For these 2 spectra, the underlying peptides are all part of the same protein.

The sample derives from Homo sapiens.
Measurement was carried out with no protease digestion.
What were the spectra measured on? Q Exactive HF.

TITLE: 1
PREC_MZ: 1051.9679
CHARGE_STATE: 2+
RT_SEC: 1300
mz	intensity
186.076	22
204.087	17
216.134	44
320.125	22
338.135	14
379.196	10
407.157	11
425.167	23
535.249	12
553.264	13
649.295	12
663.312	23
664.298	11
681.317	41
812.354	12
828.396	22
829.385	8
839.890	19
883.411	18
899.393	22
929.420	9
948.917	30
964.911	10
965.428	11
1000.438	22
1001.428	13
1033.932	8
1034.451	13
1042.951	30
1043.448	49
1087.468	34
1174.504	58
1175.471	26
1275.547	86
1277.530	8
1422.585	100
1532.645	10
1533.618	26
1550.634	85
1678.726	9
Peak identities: 535.249 -> y5; 649.295 -> y6 +N; 812.354 -> y7 +Y; 899.393 -> y8 +S; 1000.438 -> y9 +T; 1087.468 -> y10 +S; 1174.504 -> y11 +S; 1275.547 -> y12 +T; 839.890 -> y15 2+ +KQF; 883.411 -> y16 2+ +S; 338.135 -> b3 +SSY; 425.167 -> b4 +S; 553.264 -> b5 +K; 681.317 -> b6 +Q; 828.396 -> b7 +F; 948.917 -> b17 2+; 1532.645 -> y14-H2O; 320.125 -> b3-H2O; 407.157 -> b4-H2O; 663.312 -> b6-H2O; 664.298 -> b6-NH3; 1042.951 -> precursor-H2O 2+; 1043.448 -> precursor-NH3 2+; 216.134 -> SK internal; 379.196 -> YSK internal
Assignment: SSYSKQFTSSTSYNRGDST - firm

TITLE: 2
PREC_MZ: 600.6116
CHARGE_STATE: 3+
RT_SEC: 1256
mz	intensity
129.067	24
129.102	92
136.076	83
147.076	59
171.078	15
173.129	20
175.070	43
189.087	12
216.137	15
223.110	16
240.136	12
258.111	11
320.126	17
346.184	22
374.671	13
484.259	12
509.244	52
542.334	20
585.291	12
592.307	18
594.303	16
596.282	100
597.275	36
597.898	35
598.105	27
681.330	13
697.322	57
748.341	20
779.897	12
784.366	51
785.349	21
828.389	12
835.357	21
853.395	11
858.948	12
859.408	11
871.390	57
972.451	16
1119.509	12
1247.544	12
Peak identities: 346.184 -> y3 +NRG; 509.244 -> y4 +Y; 596.282 -> y5 +S; 697.322 -> y6 +T; 784.366 -> y7 +S; 871.390 -> y8 +S; 972.451 -> y9 +T; 1119.509 -> y10 +F; 1247.544 -> y11 +Q; 175.070 -> b2 +SS; 681.330 -> b6; 828.389 -> b7 +F; 853.395 -> y8-H2O; 320.126 -> b3-H2O; 147.076 -> a2; 171.078 -> TS-H2O internal; 189.087 -> TS internal; 216.137 -> SK internal; 136.076 -> immonium Y
Assignment: SSYSKQFTSSTSYNRG - firm

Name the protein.
Fibrinogen alpha chain (FGA, P02671).

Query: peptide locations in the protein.
SSYSKQFTSSTSYNRG (577-592), SSYSKQFTSSTSYNRGDST (577-595).

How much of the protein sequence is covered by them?
19 of its 866 residues (2%).